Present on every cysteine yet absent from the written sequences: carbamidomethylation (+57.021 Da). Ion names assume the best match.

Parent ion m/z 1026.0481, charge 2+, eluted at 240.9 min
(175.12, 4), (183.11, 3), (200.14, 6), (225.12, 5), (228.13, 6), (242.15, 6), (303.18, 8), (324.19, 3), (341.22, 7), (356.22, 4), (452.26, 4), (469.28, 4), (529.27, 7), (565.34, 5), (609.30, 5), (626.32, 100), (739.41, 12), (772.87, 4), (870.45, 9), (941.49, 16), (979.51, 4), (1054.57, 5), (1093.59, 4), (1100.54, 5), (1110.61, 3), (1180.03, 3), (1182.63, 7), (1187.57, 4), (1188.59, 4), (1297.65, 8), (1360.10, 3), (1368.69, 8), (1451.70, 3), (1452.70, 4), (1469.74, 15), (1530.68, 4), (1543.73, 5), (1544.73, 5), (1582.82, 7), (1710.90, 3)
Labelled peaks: 626.32 y5, 941.49 y8, 1469.74 y13, 739.41 y6, 870.45 y7, 1297.65 y11, 1368.69 y12, 303.18 y2, 341.22 b3, 529.27 y4, 1182.63 y10, 1582.82 y14, 242.15 int LQ, 228.13 b2, 200.14 a2, 1054.57 y9, 609.30 y5-NH3, 565.34 b5-NH3, 175.12 y1, 979.51 b9-H2O, 1452.70 y13-NH3, 1093.59 b10-NH3, 1110.61 b10, 324.19 b3-NH3
Candidate: QVLQLTADQIAMLPPEQR
Est. probability: 99%
Not ruled out: nothing close
Molecular formula: C89H151N25O28S; Monoisotopic mass: 2050.0881 Da; Matched intensity: 80%

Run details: This sample is of Homo sapiens origin. Sample conditions: strain: K562; treatment: none (nuclear proteome); extract: nuclear extract, FASP digest; method: label-free, SAX fractionation; fraction: SAX pH 11. The method of fragmentation was HCD.